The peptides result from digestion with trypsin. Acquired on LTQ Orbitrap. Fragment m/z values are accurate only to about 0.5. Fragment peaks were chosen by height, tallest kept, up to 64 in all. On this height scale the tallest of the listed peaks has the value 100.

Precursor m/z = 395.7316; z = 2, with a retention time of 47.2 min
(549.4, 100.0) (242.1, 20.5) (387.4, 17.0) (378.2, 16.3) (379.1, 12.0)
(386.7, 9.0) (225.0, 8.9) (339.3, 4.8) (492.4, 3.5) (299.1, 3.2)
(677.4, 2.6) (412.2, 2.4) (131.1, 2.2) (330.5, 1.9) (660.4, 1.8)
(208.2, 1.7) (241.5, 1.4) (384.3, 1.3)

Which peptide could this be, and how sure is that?
LQGLGFR (prob. 99%)

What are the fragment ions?
549.4: y5, 242.1: b2, 386.7: p-H2O++, 225.0: b2-NH3, 339.3: y6++, 492.4: y4, 299.1: b3, 677.4: y6, 412.2: b4

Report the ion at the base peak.
The signal at m/z 549.4 is annotated y5: the last 5 residues (GLGFR), charge 1+.

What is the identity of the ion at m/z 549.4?
The peak at m/z 549.4 comes from y5, that is, the last 5 residues (GLGFR), charge 1+.

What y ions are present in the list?
y4, y5 and y6.

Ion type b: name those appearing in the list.
b2, b3 and b4.